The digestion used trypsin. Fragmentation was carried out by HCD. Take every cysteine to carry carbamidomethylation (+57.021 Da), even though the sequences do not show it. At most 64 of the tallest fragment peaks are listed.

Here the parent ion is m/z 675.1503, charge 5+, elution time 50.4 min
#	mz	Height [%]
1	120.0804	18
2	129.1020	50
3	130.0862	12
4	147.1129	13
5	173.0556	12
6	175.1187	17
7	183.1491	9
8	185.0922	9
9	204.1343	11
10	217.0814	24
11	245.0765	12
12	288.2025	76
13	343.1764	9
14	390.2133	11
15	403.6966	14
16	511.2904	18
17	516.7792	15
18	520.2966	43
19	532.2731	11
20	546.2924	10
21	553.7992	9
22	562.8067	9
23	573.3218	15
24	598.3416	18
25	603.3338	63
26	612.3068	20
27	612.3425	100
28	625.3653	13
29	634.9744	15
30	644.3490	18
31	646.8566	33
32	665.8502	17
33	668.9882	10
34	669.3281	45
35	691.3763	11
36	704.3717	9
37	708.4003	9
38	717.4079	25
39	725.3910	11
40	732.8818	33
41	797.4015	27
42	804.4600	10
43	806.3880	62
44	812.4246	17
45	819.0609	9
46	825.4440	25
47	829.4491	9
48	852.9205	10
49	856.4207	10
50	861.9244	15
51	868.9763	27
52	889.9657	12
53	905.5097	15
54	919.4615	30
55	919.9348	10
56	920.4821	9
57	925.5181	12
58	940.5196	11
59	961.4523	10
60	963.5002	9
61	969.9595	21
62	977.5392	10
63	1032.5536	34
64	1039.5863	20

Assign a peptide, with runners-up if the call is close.
SGRPVDLSKVPSPLTDEEGDFILIHHEDLR (secure)

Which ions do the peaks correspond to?
y1 = 175.1187 | y2 = 288.2025 | y4 = 532.2731 | y5 = 669.3281 | y6 = 806.3880 | y6^2 = 403.6966 | y8 = 1032.5536 | y8^2 = 516.7792 | y9^2 = 573.3218 | y10^2 = 646.8566 | y11^2 = 704.3717 | y12^2 = 732.8818 | y13^2 = 797.4015 | y14^2 = 861.9244 | y16^2 = 969.9595 | b6 = 612.3068 | b7 = 725.3910 | b8 = 812.4246 | b9 = 940.5196 | b10 = 1039.5863 | b10^2 = 520.2966 | b12^2 = 612.3425 | b14^2 = 717.4079 | b16^2 = 825.4440 | b17^2 = 889.9657 | y14-H2O^2 = 852.9205 | y16-NH3^2 = 961.4523 | b10-H2O^2 = 511.2904 | b12-H2O^2 = 603.3338 | b14-H2O^2 = 708.4003 | int(GD) = 173.0556 | int(PS) = 185.0922 | int(TD) = 217.0814 | int(DE) = 245.0765 | imm F = 120.0804

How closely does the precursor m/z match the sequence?
The error is -0.2 ppm, given a calculated m/z of 675.1504.

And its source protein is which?
Coiled-coil and C2 domain-containing protein 1B (CC2D1B, Q5T0F9), residues 582 to 611.